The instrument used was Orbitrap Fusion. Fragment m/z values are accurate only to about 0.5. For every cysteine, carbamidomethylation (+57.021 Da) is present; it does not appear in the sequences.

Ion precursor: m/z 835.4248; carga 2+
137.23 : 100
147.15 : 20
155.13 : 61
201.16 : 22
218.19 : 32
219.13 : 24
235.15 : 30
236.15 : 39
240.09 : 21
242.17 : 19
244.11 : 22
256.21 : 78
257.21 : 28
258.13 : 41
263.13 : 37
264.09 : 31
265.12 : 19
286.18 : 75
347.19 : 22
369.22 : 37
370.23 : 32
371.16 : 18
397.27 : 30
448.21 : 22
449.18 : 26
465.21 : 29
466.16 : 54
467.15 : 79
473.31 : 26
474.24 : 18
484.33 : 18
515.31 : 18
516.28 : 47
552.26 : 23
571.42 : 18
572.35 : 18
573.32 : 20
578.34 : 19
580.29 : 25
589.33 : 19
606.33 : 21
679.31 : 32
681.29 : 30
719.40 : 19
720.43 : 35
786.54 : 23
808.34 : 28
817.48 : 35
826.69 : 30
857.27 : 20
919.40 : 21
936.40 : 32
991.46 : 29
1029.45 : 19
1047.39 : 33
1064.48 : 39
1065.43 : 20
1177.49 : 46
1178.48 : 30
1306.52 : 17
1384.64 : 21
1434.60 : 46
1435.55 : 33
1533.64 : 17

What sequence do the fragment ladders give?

The 2+ precursor at m/z 835.4248 corresponds to a neutral mass of 1668.835 Da.

From the C-terminus, the y series, with water plus one proton (19.018) as its origin:
y ion 155.13: +136.11 = a gap (residues unknown)
y ion 286.18: +131.05 = M
y ion 516.28: +230.10 = perhaps D + D, or E + T, or M + V (order unknown)
y ion 679.31: +163.03 = Y
y ion 808.34: +129.03 = E
y ion 936.40: +128.06 = K/Q
y ion 1064.48: +128.08 = K/Q
y ion 1177.49: +113.01 = L/I
y ion 1434.60: +257.11 = perhaps A + W, or C(+57.02) + P, or E + K/Q, or R + T (order unknown)
y ion 1533.64: +99.04 = V
Last y -> MH+ (whole peptide): 136.20 = a gap (residues unknown)

Starting from a proton (1.007), the b series reads from the N-terminus:
b ion 236.15: +235.14 = a gap (residues unknown)
b ion 606.33: +370.18 = a gap (residues unknown)
b ion 991.46: +385.13 = a gap (residues unknown)
b ion 1384.64: +393.18 = a gap (residues unknown)
Beyond the last b ion, up to the whole peptide (MH+, less water): 267.19 = a gap (residues unknown)

Partial sequence: {136.20}V{257.11}L(K/Q)(K/Q)EY{230.10}M{136.11}. Read L as L or I.

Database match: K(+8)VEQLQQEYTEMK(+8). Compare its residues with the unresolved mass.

K(+8) weighs 136.109, for the gap of 136.20.
EQ weighs 257.101, for the gap of 257.11.
TE weighs 230.090, for the gap of 230.10.
K(+8) weighs 136.109, for the gap of 136.11.
The peptide's calculated mass is 1668.836 Da.

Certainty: firm, 99%
Fragment annotation: y1 (155.13), b2-H2O (218.19), b2 (236.15), y2 (286.18), b3-H2O (347.19), a4 (465.21), y4 (516.28), a5 (578.34), y9-H2O^2+ (580.29), b5-NH3 (589.33), b5 (606.33), y5 (679.31), y6 (808.34), parent-H2O^2+ (826.69), y7-NH3 (919.40), y7 (936.40), b8 (991.46), y8 (1064.48), y8 13C (1065.43), y9 (1177.49), y9 13C (1178.48), b11 (1384.64), y11 (1434.60), y11 13C (1435.55), y12 (1533.64)